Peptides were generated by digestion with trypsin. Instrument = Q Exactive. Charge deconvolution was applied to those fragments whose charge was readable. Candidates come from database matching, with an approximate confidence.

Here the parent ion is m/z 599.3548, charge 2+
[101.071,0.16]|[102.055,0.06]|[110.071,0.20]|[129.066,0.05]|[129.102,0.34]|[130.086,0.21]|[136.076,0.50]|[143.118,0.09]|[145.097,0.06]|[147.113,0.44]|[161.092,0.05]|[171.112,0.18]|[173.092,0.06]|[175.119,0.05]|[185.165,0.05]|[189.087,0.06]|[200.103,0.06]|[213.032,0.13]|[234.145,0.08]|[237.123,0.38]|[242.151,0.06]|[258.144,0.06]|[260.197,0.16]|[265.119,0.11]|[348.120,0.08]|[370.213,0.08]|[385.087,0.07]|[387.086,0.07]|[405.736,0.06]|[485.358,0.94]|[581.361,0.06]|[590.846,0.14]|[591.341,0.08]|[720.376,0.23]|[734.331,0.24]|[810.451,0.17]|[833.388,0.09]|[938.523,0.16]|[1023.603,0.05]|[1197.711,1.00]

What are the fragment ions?
147.11: y1 | 260.20: y2 | 242.15: b2 | 370.21: b6++ | 810.45: b7 | 405.74: b7++ | 938.52: b8 | 129.10: y1-H2O | 130.09: y1-NH3 | 101.07: a1 | 590.85: prec-NH3++ | 1197.71: prec

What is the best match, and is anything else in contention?
QLRNVQAQLK
Assignment confidence: 99%
Alternative assignments: n/a

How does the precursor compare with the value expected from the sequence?
The calculated m/z comes out at 599.3568, for an error of -3.3 ppm.

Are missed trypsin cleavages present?
1, on the C-terminal side of R3.

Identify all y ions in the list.
y1 and y2.